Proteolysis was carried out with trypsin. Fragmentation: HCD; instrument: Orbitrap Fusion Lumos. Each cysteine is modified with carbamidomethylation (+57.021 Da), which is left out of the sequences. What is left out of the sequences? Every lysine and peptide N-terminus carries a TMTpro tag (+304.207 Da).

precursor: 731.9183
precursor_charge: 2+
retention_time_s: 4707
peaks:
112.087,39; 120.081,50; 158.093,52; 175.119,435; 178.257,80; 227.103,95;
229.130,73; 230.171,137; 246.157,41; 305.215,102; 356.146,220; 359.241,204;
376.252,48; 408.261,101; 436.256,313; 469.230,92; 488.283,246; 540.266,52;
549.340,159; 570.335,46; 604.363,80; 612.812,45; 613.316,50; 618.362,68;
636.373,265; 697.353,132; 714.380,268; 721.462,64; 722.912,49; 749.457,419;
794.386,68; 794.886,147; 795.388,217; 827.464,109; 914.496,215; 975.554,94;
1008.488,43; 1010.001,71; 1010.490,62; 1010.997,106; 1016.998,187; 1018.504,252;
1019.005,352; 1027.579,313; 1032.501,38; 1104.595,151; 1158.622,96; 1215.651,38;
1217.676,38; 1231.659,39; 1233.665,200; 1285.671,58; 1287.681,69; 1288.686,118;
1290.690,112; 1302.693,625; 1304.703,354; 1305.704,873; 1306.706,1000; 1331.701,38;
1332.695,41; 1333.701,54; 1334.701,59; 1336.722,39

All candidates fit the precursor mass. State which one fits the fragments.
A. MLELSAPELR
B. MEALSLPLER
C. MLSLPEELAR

C, MLSLPEELAR. Matches among the b and y ions: 5 for A, 3 for B and 15 for C.

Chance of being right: 99%
Peak identities: 112.09 imm R-NH3 | 158.09 y1-NH3 | 175.12 y1 | 229.13 y2-NH3 | 246.16 y2 | 305.22 intact tag | 356.15 PEE internal | 359.24 y3 | 408.26 a1 | 436.26 b1 | 469.23 LPEE internal | 488.28 y4 | 540.27 PEELA internal | 549.34 b2 | 618.36 b3-H2O | 636.37 b3 | 697.35 y6-NH3 | 714.38 y6 | 721.46 a4 | 722.91 parent-H2O²⁺ | 749.46 b4 | 827.46 y7 | 914.50 y8 | 975.55 b6 | 1027.58 y9 | 1104.60 b7 | 1217.68 b8